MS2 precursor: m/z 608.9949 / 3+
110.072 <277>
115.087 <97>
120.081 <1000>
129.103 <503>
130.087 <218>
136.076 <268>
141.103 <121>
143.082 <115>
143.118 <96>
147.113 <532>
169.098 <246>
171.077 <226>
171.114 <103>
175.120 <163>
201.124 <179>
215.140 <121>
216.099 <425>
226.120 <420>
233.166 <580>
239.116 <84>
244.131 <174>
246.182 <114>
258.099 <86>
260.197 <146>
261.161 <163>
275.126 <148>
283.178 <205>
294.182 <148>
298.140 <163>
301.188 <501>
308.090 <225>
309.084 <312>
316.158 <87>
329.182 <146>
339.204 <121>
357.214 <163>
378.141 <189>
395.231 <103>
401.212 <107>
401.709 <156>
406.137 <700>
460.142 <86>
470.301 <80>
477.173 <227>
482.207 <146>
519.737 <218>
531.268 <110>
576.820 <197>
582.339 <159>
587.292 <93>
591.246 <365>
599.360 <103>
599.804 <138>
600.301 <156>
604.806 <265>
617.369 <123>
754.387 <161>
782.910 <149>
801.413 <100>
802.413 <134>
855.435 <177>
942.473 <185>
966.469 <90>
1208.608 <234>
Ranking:
1. FLDKLPQQTGDH(+57.02)AGIK, probability 35%
2. something else, probability 65%
Neutral mass: 1823.963 Da
Assigned peaks:
110.072 <277> = imm(H)
115.087 <97> = n/a
120.081 <1000> = imm(F)
129.103 <503> = y_1-H2O
130.087 <218> = y_1-NH3
136.076 <268> = n/a
141.103 <121> = n/a
143.082 <115> = n/a
143.118 <96> = n/a
147.113 <532> = y_1
169.098 <246> = n/a
171.077 <226> = n/a
171.114 <103> = n/a
175.120 <163> = n/a
201.124 <179> = n/a
215.140 <121> = n/a
216.099 <425> = n/a
226.120 <420> = n/a
233.166 <580> = a_2
239.116 <84> = n/a
244.131 <174> = b_4-NH3++
246.182 <114> = n/a
258.099 <86> = n/a
260.197 <146> = y_2
261.161 <163> = b_2
275.126 <148> = n/a
283.178 <205> = n/a
294.182 <148> = n/a
298.140 <163> = n/a
301.188 <501> = n/a
308.090 <225> = n/a
309.084 <312> = n/a
316.158 <87> = n/a
329.182 <146> = n/a
339.204 <121> = int(LPQ)
357.214 <163> = int(LDK)
378.141 <189> = n/a
395.231 <103> = n/a
401.212 <107> = n/a
401.709 <156> = n/a
406.137 <700> = n/a
460.142 <86> = n/a
470.301 <80> = int(LDKL)
477.173 <227> = n/a
482.207 <146> = n/a
519.737 <218> = n/a
531.268 <110> = n/a
576.820 <197> = n/a
582.339 <159> = y_5
587.292 <93> = n/a
591.246 <365> = n/a
599.360 <103> = b_5-H2O
599.804 <138> = n/a
600.301 <156> = n/a
604.806 <265> = y_11++
617.369 <123> = b_5
754.387 <161> = y_7
782.910 <149> = y_14++
801.413 <100> = n/a
802.413 <134> = n/a
855.435 <177> = y_8
942.473 <185> = n/a
966.469 <90> = y_9-NH3
1208.608 <234> = y_11

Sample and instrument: Sample source (organism): Homo sapiens. Proteolytic enzyme: trypsin. Mass spectrometer Q Exactive, fragmentation HCD.